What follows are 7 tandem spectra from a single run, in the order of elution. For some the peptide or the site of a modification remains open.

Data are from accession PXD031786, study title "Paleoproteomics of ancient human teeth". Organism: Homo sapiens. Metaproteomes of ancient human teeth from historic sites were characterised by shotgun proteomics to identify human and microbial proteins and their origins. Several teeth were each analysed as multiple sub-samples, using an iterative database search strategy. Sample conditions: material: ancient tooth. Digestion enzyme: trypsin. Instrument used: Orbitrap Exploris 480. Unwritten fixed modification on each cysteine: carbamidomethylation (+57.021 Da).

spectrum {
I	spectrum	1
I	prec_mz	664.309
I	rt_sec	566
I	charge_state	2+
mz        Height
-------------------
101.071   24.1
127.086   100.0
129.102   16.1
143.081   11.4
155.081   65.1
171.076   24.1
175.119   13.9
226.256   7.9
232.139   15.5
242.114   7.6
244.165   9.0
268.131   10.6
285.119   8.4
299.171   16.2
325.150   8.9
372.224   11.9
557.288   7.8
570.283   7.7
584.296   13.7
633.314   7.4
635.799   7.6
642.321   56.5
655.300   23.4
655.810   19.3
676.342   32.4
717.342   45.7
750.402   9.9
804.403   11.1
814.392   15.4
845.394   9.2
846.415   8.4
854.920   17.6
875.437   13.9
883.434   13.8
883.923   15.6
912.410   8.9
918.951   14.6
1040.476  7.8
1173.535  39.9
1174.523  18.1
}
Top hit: no confident match

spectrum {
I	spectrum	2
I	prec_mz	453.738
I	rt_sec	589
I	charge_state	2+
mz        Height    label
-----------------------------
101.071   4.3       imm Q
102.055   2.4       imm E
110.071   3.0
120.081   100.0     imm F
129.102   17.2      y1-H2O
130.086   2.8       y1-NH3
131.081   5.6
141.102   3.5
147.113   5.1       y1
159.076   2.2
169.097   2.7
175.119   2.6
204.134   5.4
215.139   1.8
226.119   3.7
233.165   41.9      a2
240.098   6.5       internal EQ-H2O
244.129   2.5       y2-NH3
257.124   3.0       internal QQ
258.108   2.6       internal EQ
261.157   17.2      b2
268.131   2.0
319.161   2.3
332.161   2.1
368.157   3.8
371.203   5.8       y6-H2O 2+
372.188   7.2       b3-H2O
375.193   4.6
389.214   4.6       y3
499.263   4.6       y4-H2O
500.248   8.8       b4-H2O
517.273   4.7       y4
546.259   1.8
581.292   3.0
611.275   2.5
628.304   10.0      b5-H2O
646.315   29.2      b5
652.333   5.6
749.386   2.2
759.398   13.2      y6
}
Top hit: FLEQQNK
Assignment confidence: 0.95
Lower-ranked matches: nothing close
Molecular formula: C40H63N11O13
Calculated monoisotopic mass: 905.4607 Da

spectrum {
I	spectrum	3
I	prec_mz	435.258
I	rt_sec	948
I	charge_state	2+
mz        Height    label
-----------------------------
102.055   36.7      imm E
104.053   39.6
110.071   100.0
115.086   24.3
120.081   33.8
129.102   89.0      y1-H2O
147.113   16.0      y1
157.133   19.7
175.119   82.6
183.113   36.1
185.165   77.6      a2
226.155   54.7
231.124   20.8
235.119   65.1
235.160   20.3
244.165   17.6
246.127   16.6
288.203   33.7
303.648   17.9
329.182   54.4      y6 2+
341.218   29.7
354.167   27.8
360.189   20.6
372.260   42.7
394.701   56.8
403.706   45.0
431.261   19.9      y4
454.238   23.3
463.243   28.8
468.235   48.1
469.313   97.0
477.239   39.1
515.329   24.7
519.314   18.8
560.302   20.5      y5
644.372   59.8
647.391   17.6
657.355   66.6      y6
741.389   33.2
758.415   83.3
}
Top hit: VIPELNGK
Assignment confidence: 0.85
Lower-ranked matches: something else (confidence 0.15)
Molecular formula: C39H68N10O12
Calculated monoisotopic mass: 868.5018 Da

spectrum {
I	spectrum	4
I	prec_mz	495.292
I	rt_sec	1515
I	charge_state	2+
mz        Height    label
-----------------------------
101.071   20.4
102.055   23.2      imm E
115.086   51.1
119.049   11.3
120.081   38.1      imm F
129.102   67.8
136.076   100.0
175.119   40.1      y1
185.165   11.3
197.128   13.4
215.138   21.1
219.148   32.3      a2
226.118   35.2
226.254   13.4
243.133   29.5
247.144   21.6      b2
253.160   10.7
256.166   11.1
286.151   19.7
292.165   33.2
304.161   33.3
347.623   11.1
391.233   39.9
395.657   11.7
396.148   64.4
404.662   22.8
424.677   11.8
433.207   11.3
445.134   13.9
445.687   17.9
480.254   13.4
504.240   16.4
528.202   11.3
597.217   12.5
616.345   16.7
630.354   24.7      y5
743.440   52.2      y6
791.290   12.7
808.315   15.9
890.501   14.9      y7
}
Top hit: VFLENVIR
Assignment confidence: 0.40
Lower-ranked matches: VFLENVLR (confidence 0.40); something else (confidence 0.20)

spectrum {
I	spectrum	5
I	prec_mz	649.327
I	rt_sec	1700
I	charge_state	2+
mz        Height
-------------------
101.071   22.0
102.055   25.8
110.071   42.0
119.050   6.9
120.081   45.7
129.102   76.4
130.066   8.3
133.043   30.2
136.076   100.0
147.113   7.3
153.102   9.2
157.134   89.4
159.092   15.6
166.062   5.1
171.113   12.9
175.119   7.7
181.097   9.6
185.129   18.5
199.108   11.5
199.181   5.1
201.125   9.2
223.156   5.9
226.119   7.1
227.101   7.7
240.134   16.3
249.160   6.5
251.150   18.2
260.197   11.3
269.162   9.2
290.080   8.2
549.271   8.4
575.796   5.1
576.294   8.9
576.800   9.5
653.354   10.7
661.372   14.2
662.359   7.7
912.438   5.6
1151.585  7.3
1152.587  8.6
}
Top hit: unknown

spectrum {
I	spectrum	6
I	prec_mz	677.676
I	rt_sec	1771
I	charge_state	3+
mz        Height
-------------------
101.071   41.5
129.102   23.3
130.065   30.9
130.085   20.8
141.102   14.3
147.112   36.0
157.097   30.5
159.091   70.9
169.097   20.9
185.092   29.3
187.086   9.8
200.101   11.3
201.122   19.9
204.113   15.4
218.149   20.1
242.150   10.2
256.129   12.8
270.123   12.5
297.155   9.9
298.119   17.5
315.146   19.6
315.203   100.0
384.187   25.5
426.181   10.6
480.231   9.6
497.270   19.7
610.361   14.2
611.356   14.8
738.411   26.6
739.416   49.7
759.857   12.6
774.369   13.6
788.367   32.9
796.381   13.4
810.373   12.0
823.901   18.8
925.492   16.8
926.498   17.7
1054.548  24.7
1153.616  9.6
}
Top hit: no peptide assigned

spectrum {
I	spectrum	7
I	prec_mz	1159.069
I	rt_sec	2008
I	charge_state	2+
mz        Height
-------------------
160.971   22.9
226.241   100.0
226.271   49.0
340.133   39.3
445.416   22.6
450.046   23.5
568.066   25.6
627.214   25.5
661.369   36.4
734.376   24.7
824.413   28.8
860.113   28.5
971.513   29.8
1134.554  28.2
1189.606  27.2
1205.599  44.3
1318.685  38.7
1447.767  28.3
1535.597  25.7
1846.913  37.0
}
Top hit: not identified